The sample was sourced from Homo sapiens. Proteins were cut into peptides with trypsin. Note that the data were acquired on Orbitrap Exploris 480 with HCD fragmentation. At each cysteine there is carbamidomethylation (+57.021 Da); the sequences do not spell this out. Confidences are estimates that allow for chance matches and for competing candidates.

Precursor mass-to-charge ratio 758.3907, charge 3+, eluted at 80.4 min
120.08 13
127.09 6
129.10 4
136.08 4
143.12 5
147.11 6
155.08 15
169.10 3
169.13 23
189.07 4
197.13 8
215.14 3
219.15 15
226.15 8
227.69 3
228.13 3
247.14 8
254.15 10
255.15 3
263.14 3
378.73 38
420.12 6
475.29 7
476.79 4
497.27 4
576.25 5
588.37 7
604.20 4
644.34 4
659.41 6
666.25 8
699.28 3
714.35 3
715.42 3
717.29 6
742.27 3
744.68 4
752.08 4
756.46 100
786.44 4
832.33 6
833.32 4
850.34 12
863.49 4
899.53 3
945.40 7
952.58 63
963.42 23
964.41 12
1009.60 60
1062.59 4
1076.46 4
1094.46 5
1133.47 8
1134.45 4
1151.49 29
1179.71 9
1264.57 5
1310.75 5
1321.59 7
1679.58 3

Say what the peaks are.
imm F 120.08, int GP-CO 127.09, y1-H2O 129.10, y1 147.11, int GP 155.08, int PA 169.10, int PV-CO 169.13, int MG 189.07, int PV 197.13, a2 219.15, int GIG 228.13, b2 247.14, int GPV 254.15, y8++ 378.73, int SGCD 420.12, y5 475.29, y10++ 476.79, int PAISGA 497.27, y6 588.37, y7 659.41, b6 666.25, y8 756.46, b8-H2O 832.33, b8 850.34, b9-H2O 945.40, y10 952.58, b9 963.42, y11 1009.60, b10-H2O 1076.46, b10 1094.46, b11-H2O 1133.47, b11 1151.49, y13 1179.71, b12 1264.57, y14 1310.75, b13 1321.59

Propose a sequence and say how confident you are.
FVSGCDPSIMGIGPVPAISGALK
Reliability: very high, 99%
Close rivals: nothing close